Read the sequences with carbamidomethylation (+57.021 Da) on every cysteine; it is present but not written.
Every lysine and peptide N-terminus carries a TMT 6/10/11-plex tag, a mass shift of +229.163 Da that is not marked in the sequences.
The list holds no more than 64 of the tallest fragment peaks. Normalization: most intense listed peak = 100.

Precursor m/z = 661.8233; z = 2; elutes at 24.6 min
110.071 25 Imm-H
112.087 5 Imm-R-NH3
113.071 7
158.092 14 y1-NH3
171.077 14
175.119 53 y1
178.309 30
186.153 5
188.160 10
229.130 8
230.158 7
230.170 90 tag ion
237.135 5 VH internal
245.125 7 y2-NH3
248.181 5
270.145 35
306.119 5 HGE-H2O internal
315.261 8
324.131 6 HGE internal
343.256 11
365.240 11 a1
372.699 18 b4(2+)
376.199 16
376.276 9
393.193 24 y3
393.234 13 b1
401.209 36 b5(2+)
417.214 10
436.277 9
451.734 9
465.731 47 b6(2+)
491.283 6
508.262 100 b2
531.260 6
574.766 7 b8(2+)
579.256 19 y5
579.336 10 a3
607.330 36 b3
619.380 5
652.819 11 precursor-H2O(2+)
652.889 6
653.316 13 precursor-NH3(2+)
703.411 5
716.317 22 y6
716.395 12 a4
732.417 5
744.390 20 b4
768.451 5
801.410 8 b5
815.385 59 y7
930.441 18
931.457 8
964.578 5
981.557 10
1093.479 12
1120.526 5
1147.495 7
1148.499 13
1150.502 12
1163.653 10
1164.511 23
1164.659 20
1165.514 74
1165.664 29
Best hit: YDVHGEMSR 99%
Theoretical neutral mass: 1321.6288 Da; Matched intensity: 59%; Measured neutral mass: 1321.632 Da

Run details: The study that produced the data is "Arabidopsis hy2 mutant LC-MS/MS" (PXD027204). The sample was sourced from Arabidopsis thaliana. Recorded for this sample: strain: Col-4; material: seedlings; genotype: wild type; medium: half-strength Murashige and Skoog, 1% sucrose, agar; fraction: 5. The protease used was trypsin. Fragmentation was carried out by HCD, with Orbitrap Fusion Lumos as the instrument.